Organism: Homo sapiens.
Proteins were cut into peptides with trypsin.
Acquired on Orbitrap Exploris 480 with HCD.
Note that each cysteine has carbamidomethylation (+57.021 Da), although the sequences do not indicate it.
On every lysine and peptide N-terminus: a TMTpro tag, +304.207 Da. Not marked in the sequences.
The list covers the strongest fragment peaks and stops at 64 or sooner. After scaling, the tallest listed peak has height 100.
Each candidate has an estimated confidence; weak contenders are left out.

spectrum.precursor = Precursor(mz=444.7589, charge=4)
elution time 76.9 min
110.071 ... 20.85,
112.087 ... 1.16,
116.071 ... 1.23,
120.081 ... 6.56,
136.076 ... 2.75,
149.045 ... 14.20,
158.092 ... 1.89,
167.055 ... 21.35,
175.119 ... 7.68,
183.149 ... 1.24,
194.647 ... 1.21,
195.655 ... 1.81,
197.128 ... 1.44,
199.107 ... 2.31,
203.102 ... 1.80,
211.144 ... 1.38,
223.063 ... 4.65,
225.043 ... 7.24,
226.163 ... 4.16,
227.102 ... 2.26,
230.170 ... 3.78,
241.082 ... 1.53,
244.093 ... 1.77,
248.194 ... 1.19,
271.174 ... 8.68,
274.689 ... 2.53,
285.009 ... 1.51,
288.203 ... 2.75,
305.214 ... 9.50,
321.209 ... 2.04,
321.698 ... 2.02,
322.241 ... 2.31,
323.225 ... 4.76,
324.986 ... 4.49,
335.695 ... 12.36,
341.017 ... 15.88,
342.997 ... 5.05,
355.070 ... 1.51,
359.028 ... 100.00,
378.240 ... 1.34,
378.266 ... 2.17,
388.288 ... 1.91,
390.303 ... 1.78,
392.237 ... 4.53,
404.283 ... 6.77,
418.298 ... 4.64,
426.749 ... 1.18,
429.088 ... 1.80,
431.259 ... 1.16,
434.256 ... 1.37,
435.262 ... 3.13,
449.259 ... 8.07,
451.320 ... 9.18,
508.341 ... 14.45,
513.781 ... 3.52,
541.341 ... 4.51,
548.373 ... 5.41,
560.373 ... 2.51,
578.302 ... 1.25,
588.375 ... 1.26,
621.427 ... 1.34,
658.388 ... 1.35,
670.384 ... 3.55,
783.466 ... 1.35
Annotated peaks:
451.320 → y1
226.163 → y1^2
508.341 → y2
621.427 → y3
404.283 → b1
541.341 → b2
271.174 → b2^2
670.384 → b3
335.695 → b3^2
783.466 → b4
392.237 → b4^2
449.259 → b5^2
513.781 → b6^2
578.302 → b7^2
110.071 → Imm-H
305.214 → whole tag
Candidates:
  VHELNEEIGK [almost certain, 99%]
Chemical formula: C66[13C]14H132N16[15N]4O24
Calculated monoisotopic mass: 1775.0074 Da
Precursor mass error: -0.5 ppm
Cleavages seen: 9 of 9
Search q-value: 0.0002
Order taken from the database: none